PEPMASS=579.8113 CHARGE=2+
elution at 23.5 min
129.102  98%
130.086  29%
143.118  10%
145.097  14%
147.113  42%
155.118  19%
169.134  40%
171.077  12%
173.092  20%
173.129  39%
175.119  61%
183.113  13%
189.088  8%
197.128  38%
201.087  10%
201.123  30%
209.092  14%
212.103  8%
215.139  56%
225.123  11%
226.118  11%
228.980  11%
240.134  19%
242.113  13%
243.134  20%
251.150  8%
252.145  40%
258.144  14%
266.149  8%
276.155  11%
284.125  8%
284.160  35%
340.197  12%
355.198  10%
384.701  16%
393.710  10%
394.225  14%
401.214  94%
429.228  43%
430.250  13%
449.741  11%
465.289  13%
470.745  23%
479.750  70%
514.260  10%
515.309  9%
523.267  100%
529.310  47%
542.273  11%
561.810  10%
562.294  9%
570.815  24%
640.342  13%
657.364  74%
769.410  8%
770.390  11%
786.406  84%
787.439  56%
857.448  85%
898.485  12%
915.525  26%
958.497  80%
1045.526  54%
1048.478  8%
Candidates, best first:
  LSTAEQKPER (prob. 99%)
Calculated monoisotopic mass: 1157.6041 Da
Error: +3.4 ppm
Intensity explained: 58%
Bonds covered: 8 of 9
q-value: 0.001
Observed mass: 1157.608 Da
Termini: one end was not made by the enzyme
Ions assigned:
129.102  98% <?>
130.086  29% <?>
143.118  10% <?>
145.097  14% <int. TA-CO>
147.113  42% <?>
155.118  19% <?>
169.134  40% <?>
171.077  12% <int. ST-H2O>
173.092  20% <int. TA>
173.129  39% <a2>
175.119  61% <y1>
183.113  13% <b2-H2O>
189.088  8% <int. ST>
197.128  38% <?>
201.087  10% <int. AE>
201.123  30% <b2>
209.092  14% <?>
212.103  8% <?>
215.139  56% <?>
225.123  11% <?>
226.118  11% <?>
228.980  11% <?>
240.134  19% <?>
242.113  13% <?>
243.134  20% <?>
251.150  8% <?>
252.145  40% <?>
258.144  14% <?>
266.149  8% <?>
276.155  11% <?>
284.125  8% <?>
284.160  35% <b3-H2O>
340.197  12% <?>
355.198  10% <b4-H2O>
384.701  16% <y6-H2O 2+>
393.710  10% <y6 2+>
394.225  14% <?>
401.214  94% <y3>
429.228  43% <y7 2+>
430.250  13% <?>
449.741  11% <?>
465.289  13% <?>
470.745  23% <y8-H2O 2+>
479.750  70% <y8 2+>
514.260  10% <y9-H2O 2+>
515.309  9% <?>
523.267  100% <y9 2+>
529.310  47% <y4>
542.273  11% <?>
561.810  10% <?>
562.294  9% <?>
570.815  24% <?>
640.342  13% <y5-NH3>
657.364  74% <y5>
769.410  8% <?>
770.390  11% <?>
786.406  84% <y6>
787.439  56% <?>
857.448  85% <y7>
898.485  12% <?>
915.525  26% <?>
958.497  80% <y8>
1045.526  54% <y9>
1048.478  8% <?>

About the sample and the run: Experimental condition: organism: Metallosphaera javensis; material: whole cells; treatment: none (host monoculture). The proteins were cleaved with trypsin. MS/MS on Orbitrap Exploris 480, fragmentation by HCD.